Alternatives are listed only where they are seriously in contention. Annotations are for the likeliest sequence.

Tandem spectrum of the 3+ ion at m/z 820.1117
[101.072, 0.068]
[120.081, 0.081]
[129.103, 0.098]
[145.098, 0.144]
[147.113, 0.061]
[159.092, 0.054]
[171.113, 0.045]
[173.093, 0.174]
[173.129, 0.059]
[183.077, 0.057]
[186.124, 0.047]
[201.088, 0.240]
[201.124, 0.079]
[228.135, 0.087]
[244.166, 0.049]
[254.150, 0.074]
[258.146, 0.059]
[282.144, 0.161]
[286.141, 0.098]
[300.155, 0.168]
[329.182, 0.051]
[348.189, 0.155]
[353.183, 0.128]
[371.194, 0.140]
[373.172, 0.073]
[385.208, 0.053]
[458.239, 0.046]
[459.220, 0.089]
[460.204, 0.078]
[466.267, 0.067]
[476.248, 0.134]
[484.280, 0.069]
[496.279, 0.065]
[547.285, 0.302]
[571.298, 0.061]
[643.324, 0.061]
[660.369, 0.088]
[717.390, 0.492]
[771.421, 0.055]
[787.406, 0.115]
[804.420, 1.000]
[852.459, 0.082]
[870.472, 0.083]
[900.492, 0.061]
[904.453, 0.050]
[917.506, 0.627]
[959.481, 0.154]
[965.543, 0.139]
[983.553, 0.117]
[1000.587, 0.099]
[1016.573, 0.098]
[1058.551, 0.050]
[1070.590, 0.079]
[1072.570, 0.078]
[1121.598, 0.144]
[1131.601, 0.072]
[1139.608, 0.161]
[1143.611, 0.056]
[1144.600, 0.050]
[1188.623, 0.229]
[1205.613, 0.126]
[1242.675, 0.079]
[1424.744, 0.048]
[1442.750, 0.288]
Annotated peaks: y8 = 804.420, y9 = 917.506, y7 = 717.390, y5 = 547.285, b14 = 1442.750, b2 = 201.088, y12 = 1188.623, a2 = 173.093, b3 = 300.155, b11-H2O = 1139.608, b3-H2O = 282.144, y3 = 348.189, b4 = 371.194, b9-H2O = 965.543, y4 = 476.248, b4-H2O = 353.183, b9 = 983.553, y1-H2O = 129.103, y10 = 1016.573, internal LGD = 286.141, y4-NH3 = 459.220, y6 = 660.369, internal IN = 228.135, b8 = 870.472, b8-H2O = 852.459, internal SL = 201.124, b10 = 1070.590, internal SLGD = 373.172, y11 = 1131.601, b5 = 484.280, imm. Q = 101.072, b5-H2O = 466.267, y1 = 147.113, internal SLG = 258.146, internal SL-CO = 173.129, b2-H2O = 183.077, b15++ = 771.421, internal LGDV = 385.208, internal SGLA = 329.182, b14-H2O = 1424.744, y4-H2O = 458.239, internal AV = 171.113
Top hit: EAVAINK(+57.02)SLSSLGDVISGLAQNSK (prob. 0.70)

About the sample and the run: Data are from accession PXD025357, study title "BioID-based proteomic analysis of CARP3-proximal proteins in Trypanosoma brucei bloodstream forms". This sample is of Trypanosoma brucei origin. Sample details: material: cells; time: bloodstream form. The digestion used trypsin. The instrument in this experiment was Q Exactive. Multiply charged fragments may be listed at their singly charged m/z, since the data were charge-deconvoluted.